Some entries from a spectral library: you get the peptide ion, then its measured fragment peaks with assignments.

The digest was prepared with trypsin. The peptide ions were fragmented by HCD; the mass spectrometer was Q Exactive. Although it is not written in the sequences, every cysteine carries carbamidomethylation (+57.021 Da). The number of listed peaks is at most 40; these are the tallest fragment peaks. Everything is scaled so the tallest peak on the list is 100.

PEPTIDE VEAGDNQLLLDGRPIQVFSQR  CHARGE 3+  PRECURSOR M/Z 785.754
110.07 : 9%, 120.08 : 10% = immonium F, 129.10 : 10%, 130.09 : 7%, 136.08 : 15%, 143.12 : 8%, 147.11 : 10%, 159.09 : 7%, 159.11 : 21%, 175.12 : 16% = y1,
187.11 : 17%, 199.18 : 8%, 201.12 : 76% = a2, 229.12 : 81% = b2, 249.16 : 11%, 261.09 : 13%, 300.15 : 8% = b3, 305.18 : 7%, 341.22 : 13% = int. IQV, 358.14 : 9% = int. DNQ,
469.17 : 9%, 594.34 : 100% = y10^2, 651.85 : 28% = y11^2, 692.32 : 11%, 708.39 : 36% = y12^2, 764.93 : 75% = y13^2, 821.48 : 52% = y14^2, 876.98 : 12% = y15-17^2, 885.50 : 19% = y15^2, 942.53 : 38% = y16^2,
974.54 : 21% = y8, 1000.03 : 18% = y17^2, 1028.55 : 55% = y18^2, 1055.54 : 9% = y19-17^2, 1064.07 : 93% = y19^2, 1120.08 : 11% = y20-17^2, 1128.58 : 13% = y20^2, 1129.10 : 20%, 1187.65 : 7% = y10, 1284.56 : 7%
Chance of being right: 99%

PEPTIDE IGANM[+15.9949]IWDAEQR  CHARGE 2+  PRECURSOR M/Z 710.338
171.11 : 23% = b2, 175.12 : 16% = y1, 181.06 : 6%, 186.09 : 4% = int. AN, 197.13 : 4%, 198.09 : 4%, 213.09 : 4%, 233.13 : 5%, 242.15 : 6% = b3, 243.11 : 8% = int. GAN,
262.09 : 19% = int. NM[+15.9949], 286.15 : 7% = y2-17, 303.18 : 27% = y2, 311.17 : 11%, 333.12 : 7% = int. ANM[+15.9949], 339.17 : 6% = b4-17, 356.19 : 5% = b4, 390.14 : 11% = int. GANM[+15.9949], 394.21 : 17%, 422.20 : 11%,
432.22 : 7% = y3, 439.23 : 9% = b5-64, 458.21 : 6%, 475.23 : 4%, 486.20 : 11% = b5-17, 503.26 : 46% = y4, 552.31 : 4% = b6-64, 571.29 : 4%, 588.32 : 4%, 613.28 : 5%,
618.28 : 36% = y5, 669.82 : 5%, 787.34 : 7% = y6-17, 804.36 : 100% = y6, 917.45 : 46% = y7, 1000.48 : 12% = y8-64, 1064.48 : 6% = y8, 1114.54 : 6%, 1242.60 : 8%, 1243.58 : 4%
Chance of being right: 99%